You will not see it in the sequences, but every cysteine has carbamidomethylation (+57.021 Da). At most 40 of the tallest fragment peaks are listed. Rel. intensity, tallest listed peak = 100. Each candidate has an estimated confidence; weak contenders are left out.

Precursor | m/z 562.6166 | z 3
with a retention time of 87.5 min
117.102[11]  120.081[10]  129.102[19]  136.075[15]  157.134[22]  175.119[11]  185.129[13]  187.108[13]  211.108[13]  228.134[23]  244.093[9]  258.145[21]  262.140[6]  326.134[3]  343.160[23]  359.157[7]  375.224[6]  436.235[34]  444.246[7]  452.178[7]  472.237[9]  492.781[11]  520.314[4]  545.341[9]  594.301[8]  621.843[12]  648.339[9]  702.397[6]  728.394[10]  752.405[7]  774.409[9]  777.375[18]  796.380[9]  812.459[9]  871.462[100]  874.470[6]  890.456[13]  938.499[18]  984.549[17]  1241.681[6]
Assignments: y2 +DK (262.140), y3 +L (375.224), y5 +CI (648.339), y6 +E (777.375), b6 (594.301), b8 +MA (796.380), y1-18 (129.102)
Candidates:
* VAHTQGMALECILDK | probable
Modified residues: only the fixed ones
Formula: C71H120N20O23S2
Error: +0.2 ppm
Intensity explained: 13%
Bond coverage: 6 of 14
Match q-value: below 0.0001
Species: Caenorhabditis elegans
Precursor neutral mass: 1684.828 Da
Order taken from the database: V1-G6, M7-A8, C11-I12, D14-K15

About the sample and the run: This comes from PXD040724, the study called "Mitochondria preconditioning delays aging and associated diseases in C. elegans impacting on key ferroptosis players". Species: Caenorhabditis elegans. The study asks whether mild iron depletion, through frataxin silencing or the iron chelator bipyridine, protects C. elegans against hypoxia-, age- and proteotoxicity-induced neuromuscular decline, possibly by counteracting ferroptosis. Proteomics of worm lysates was used to examine the mechanism. Experimental condition: material: whole worms; extract: tryptic digest of worm lysate. Proteolytic enzyme: trypsin. Analysis was carried out on Q Exactive.